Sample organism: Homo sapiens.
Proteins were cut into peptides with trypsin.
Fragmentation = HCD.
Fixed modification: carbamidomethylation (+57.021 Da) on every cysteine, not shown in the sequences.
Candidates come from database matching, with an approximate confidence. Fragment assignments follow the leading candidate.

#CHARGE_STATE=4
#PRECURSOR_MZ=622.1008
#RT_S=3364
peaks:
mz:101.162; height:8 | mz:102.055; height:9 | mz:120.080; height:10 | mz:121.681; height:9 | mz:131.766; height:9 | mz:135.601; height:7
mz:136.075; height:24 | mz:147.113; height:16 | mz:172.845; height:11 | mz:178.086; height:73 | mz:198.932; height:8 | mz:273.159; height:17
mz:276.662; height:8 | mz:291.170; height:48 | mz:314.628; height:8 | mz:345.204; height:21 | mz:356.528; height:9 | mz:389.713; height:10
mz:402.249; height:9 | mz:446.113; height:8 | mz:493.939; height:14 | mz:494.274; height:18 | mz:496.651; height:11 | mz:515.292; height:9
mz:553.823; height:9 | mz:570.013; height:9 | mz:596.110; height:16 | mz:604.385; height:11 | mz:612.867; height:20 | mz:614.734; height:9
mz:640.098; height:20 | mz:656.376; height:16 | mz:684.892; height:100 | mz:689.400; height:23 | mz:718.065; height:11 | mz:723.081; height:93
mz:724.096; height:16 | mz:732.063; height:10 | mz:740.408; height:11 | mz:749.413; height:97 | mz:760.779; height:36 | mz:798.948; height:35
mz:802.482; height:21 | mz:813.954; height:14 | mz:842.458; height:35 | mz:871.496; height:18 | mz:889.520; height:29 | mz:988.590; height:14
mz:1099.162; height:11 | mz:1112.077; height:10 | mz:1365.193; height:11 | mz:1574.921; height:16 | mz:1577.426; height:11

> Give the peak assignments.
y1+ +K 147.113 | y10++ 612.867 | y11++ +S 656.376 | y12++ +G 684.892 | y13++ +E 749.413 | y14++ +V 798.948 | y15++ +S 842.458 | y19+++ 723.081 | y20+++ +L 760.779 | b5+ 689.400 | b5++ 345.204 | b6+ +L 802.482 | b7+ +S 889.520 | b8+ +V 988.590 | y9-NH3++ 553.823 | y13-H2O++ 740.408 | b7-H2O+ 871.496 | a1+ 178.086 | a2+ 291.170 | Imm-E 102.055 | Imm-Y 136.075

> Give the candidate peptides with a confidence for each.
[+42.0106]-YLTRLLSVEGSTLREALTHRK [0.99]